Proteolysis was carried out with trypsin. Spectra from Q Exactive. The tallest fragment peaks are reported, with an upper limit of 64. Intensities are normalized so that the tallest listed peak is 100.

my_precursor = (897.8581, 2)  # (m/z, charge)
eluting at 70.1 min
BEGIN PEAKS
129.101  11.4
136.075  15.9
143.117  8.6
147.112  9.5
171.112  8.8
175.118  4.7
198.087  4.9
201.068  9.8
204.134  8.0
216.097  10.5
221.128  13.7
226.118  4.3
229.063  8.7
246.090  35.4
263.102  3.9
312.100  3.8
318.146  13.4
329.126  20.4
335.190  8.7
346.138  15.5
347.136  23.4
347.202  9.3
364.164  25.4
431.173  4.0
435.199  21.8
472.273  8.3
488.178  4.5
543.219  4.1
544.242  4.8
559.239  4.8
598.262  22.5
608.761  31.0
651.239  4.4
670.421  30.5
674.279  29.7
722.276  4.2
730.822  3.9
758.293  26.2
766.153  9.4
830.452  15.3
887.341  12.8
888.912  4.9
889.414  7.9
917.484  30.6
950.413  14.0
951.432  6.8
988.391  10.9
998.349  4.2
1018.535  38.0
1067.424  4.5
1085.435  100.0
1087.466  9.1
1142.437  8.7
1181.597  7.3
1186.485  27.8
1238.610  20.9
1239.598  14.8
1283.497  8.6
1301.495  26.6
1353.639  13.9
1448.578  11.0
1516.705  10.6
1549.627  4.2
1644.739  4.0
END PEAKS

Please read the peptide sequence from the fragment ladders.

The precursor m/z of 897.8581 at charge 2+ translates to a neutral mass of 1793.702 Da.

The y series goes from the C-terminus, and its starting value is water plus a proton (19.018):
y1 147.112: +128.094 = K
y2 204.134: +57.022 = G
y3 364.164: +160.030 = C(+57.02)
y4 435.199: +71.035 = A
y5 598.262: +163.063 = Y
y6 758.293: +160.031 = C(+57.02)
y7 887.341: +129.048 = E
y8 988.391: +101.050 = T
y9 1085.435: +97.044 = P
y10 1186.485: +101.050 = T
y11 1301.495: +115.010 = D
y12 1448.578: +147.083 = F
y13 1549.627: +101.049 = T
Last y -> MH+ (whole peptide): 245.08 = a gap (could be M + N, in either order)

b ions in order from the N-terminus, measured from a proton (1.007):
b2 246.090: +245.083 = a gap (could be M + N, in either order)
b3 347.136: +101.046 = T

Partial sequence: [gap 245.083]TFDTPTEC[Carbamidomethyl]YAC[Carbamidomethyl]GK.

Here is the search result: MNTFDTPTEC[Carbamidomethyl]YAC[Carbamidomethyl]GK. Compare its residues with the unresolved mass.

245.083 Da is MN, whose residues add up to 245.083.
Peptide mass: 1793.706 Da (calculated).

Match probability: 99%
Matched peaks:
1085.435  y9
246.090  b2
1186.485  y10
1301.495  y11
758.293  y6
364.164  y3
347.136  b3
598.262  y5
435.199  y4
329.126  b3-H2O
136.075  imm. Y
887.341  y7
129.101  y1-H2O
1448.578  y12
988.391  y8
216.097  int NT
147.112  y1
229.063  b2-NH3
1283.497  y11-H2O
204.134  y2
198.087  int NT-H2O
488.178  int PTEC[Carbamidomethyl]
1067.424  y9-H2O
651.239  int PTEC[Carbamidomethyl]Y
722.276  int PTEC[Carbamidomethyl]YA
1549.627  y13
543.219  y9++
263.102  int FD